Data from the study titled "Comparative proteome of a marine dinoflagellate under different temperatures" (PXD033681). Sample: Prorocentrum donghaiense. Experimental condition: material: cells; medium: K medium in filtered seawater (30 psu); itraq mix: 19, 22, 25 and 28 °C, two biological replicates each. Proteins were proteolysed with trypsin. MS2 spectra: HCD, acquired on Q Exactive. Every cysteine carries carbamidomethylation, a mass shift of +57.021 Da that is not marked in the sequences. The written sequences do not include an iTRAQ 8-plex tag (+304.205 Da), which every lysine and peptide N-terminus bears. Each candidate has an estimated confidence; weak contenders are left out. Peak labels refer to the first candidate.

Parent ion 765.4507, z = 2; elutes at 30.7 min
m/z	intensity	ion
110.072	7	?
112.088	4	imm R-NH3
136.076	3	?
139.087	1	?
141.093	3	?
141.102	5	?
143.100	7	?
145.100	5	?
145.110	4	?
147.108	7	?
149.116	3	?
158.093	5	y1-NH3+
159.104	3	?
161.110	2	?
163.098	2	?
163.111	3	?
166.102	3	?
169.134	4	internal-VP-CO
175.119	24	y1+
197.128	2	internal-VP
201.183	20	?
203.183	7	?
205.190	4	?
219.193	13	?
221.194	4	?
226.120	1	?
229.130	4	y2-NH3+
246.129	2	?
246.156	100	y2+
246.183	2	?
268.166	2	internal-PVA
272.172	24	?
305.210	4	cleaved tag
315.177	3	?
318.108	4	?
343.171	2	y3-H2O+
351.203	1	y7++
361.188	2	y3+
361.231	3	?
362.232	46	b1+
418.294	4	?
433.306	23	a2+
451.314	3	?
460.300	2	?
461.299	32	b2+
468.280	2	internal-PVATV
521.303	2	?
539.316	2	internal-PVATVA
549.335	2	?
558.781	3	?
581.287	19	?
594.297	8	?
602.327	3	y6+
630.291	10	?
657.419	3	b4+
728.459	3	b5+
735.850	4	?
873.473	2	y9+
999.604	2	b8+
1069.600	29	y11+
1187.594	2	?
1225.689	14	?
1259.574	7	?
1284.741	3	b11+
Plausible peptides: {"GVPVATVAIGN[Deamidated]AR": "high"}
Mods: deamidation on N11
Formula: C60[13C]7H116N19[15N]O20
Backbone bonds with an ion: 10 of 12
Order not fixed by the main ion series: P3-V4, I9-G10